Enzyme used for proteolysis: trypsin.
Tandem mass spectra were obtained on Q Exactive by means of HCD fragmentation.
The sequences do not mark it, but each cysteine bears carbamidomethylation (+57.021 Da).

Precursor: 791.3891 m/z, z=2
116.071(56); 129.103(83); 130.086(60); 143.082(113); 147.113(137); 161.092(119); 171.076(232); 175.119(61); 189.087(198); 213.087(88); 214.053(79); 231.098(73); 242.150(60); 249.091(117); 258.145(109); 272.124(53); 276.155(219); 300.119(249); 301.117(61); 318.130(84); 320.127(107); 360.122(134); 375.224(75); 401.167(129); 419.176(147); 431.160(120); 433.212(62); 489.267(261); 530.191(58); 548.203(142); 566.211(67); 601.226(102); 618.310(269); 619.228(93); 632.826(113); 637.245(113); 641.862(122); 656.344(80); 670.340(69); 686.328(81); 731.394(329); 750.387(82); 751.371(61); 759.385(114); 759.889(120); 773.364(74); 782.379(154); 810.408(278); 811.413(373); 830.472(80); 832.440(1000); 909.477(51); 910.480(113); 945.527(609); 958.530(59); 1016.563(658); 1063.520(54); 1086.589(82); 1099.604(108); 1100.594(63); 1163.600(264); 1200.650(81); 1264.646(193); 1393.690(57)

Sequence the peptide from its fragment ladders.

Charge 2+ and m/z 791.3891 put the neutral mass of the precursor at 1580.764 Da.

y ladder, read from the C-terminal end, beginning with water plus a proton (19.018):
y1 147.113: +128.095 = K
y2 276.155: +129.042 = E
y3 375.224: +99.069 = V
y4 489.267: +114.043 = N
y5 618.310: +129.043 = E
y6 731.394: +113.084 = L/I
y7 832.440: +101.046 = T
y8 945.527: +113.087 = L/I
y9 1016.563: +71.036 = A
y10 1163.600: +147.037 = M(+15.99)
y11 1264.646: +101.046 = T
y12 1393.690: +129.044 = E
Taking the last y ion from MH+ leaves 188.08 = a gap that may be G + M, or S + T (this step gives no order)

b series | from N-terminus | start H+ (1.007):
b2 189.087: +188.080 = a gap that may be G + M, or S + T (this step gives no order)
b3 318.130: +129.043 = E
b4 419.176: +101.046 = T
b5 566.211: +147.035 = M(+15.99)
b6 637.245: +71.034 = A

That gives [188.080 Da]ETM[Oxidation]ALTLENVEK; these steps do not settle the rest. I and L are not distinguished.

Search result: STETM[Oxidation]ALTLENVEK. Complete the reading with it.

188.080 Da is ST, whose residues add up to 188.080.
The whole peptide comes to 1580.760 Da, against 1580.764 measured.

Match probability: 99%
Annotated peaks: 147.113 y1, 276.155 y2, 375.224 y3, 489.267 y4, 618.310 y5, 731.394 y6, 832.440 y7, 945.527 y8, 1016.563 y9, 1163.600 y10, 1264.646 y11, 632.826 y11++, 1393.690 y12, 189.087 b2, 318.130 b3, 419.176 b4, 566.211 b5, 637.245 b6, 129.103 y1-H2O, 130.086 y1-NH3, 258.145 y2-H2O, 1099.604 y10-CH4SO, 1200.650 y11-CH4SO, 171.076 b2-H2O, 300.119 b3-H2O, 401.167 b4-H2O, 548.203 b5-H2O, 161.092 a2, 759.385 parent-CH4SO++, 782.379 parent-H2O++, 213.087 TE-H2O internal, 231.098 TE internal, 249.091 TM[Oxidation] internal, 320.127 TM[Oxidation]A internal, 433.212 TM[Oxidation]AL internal, 759.889 parent-CH4SO++ 13C